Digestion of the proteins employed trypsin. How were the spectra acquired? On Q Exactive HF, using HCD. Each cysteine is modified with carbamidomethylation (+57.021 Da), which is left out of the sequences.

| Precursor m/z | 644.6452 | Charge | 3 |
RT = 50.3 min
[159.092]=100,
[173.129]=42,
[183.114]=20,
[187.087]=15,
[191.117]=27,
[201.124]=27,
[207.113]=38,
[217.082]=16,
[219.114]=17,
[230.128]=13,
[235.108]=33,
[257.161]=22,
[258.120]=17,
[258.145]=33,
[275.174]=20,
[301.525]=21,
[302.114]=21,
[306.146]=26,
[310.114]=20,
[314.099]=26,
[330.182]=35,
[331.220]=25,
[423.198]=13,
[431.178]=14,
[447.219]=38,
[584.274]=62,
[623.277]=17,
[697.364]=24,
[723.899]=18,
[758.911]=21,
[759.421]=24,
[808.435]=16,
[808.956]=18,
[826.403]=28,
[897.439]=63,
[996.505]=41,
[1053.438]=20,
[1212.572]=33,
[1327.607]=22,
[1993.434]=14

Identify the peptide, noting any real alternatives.
ISFAWDSEVAEIHGDQK (99%)

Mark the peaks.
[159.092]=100 [W immonium],
[173.129]=42 [a2+],
[183.114]=20 [b2-H2O+],
[187.087]=15 [y3-NH3++],
[191.117]=27 [internal FA-CO],
[201.124]=27 [b2+],
[207.113]=38 [internal SF-CO],
[217.082]=16 [internal SE],
[219.114]=17 [internal FA],
[230.128]=13 [internal AW-CO],
[235.108]=33 [internal SF],
[257.161]=22 [y2-H2O+],
[258.120]=17 [internal AW],
[258.145]=33 [y2-NH3+],
[275.174]=20 [y2+],
[301.525]=21 [unknown],
[302.114]=21 [internal WD],
[306.146]=26 [internal SFA],
[310.114]=20 [internal HGD],
[314.099]=26 [unknown],
[330.182]=35 [b3-H2O+],
[331.220]=25 [unknown],
[423.198]=13 [internal IHGD],
[431.178]=14 [internal DSEV],
[447.219]=38 [y4+],
[584.274]=62 [y5+],
[623.277]=17 [unknown],
[697.364]=24 [y6+],
[723.899]=18 [unknown],
[758.911]=21 [unknown],
[759.421]=24 [unknown],
[808.435]=16 [unknown],
[808.956]=18 [unknown],
[826.403]=28 [y7+],
[897.439]=63 [y8+],
[996.505]=41 [y9+],
[1053.438]=20 [unknown],
[1212.572]=33 [y11+],
[1327.607]=22 [y12+],
[1993.434]=14 [unknown]

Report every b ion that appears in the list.
b2.

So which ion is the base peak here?
The peak at m/z 159.092 is W immonium: the immonium ion of tryptophan.

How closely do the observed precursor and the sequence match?
Expected m/z 644.6426; deviation +4.0 ppm.

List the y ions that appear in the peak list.
y2, y4, y5, y6, y7, y8, y9, y11 and y12.